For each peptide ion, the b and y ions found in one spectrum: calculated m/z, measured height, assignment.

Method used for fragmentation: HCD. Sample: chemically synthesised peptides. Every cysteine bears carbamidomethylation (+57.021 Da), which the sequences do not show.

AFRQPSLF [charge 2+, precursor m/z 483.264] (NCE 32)
166.09	999	y1
219.11	80	b2
252.14	30	b4²⁺
279.17	160	y2
300.67	60	b5²⁺
344.18	150	b6²⁺
375.21	220	b3
503.27	340	b4
687.36	769	b6
747.41	200	y6
800.44	589	b7
894.48	40	y7

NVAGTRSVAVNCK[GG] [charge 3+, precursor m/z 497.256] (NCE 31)
214.12	779	b2
261.16	759	y1
285.16	160	b3
317.65	10	y4²⁺
421.19	869	y2
428.74	40	b9²⁺
478.27	50	b10²⁺
535.23	689	y3
574.80	160	y9²⁺
603.31	330	y10²⁺
634.30	190	y4
638.82	999	y11²⁺
686.36	30	b7
688.36	70	y12²⁺
705.33	200	y5
785.43	120	b8
804.40	30	y6
856.46	639	b9
955.53	70	b10

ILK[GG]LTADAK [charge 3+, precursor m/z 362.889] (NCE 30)
147.11	330	y1
218.15	999	y2
227.18	140	b2
235.16	50	b3²⁺
333.18	250	y3
404.21	370	y4
430.75	30	y7²⁺
469.31	190	b3
505.26	659	y5
618.35	509	y6
860.48	50	y7

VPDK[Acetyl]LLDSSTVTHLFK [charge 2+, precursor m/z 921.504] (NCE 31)
147.11	60	y1
197.13	100	b2
294.18	290	y2
407.27	120	y3
482.26	410	b4
544.32	240	y4
595.34	410	b5
645.37	260	y5
718.38	290	b13²⁺
774.92	240	b14²⁺
823.46	240	b7
871.97	669	y15²⁺
932.52	90	y8
1019.55	320	y9
1134.58	649	y10
1247.66	999	y11
1360.75	519	y12
1645.88	90	y14

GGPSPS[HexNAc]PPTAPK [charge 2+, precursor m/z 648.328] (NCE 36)
212.10	90	b3
244.17	80	y2
299.14	110	b4
305.68	30	y6²⁺
315.20	30	y3
396.19	30	b5
499.26	20	y8²⁺
513.30	80	y5
610.36	999	y6
900.47	30	y7
997.52	90	y8

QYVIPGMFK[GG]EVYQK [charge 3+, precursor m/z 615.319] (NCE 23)
147.11	60	y1
275.17	20	y2
292.13	40	b2
391.20	30	b3
438.23	40	y3
454.75	20	y6²⁺
504.28	30	b4
528.28	60	y7²⁺
537.30	20	y4
666.35	70	y5
670.84	999	y10²⁺
727.38	160	y11²⁺
776.91	80	y12²⁺
789.40	20	b7
858.44	20	y13²⁺
908.48	20	y6
936.46	20	b8

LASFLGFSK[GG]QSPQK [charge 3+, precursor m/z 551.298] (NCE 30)
147.11	300	y1
185.13	959	b2
272.16	160	b3
275.17	80	y2
372.22	659	y3
415.23	60	y6²⁺
419.23	90	b4
458.75	280	y7²⁺
459.26	759	y4
532.28	330	y8²⁺
533.29	40	b9²⁺
560.79	549	y9²⁺
587.31	420	y5
589.33	60	b6
617.33	929	y10²⁺
690.87	430	y11²⁺
734.38	789	y12²⁺
769.90	490	y13²⁺
829.45	270	y6
916.48	739	y7
1063.55	340	y8
1065.57	20	b9
1120.57	999	y9
1233.66	230	y10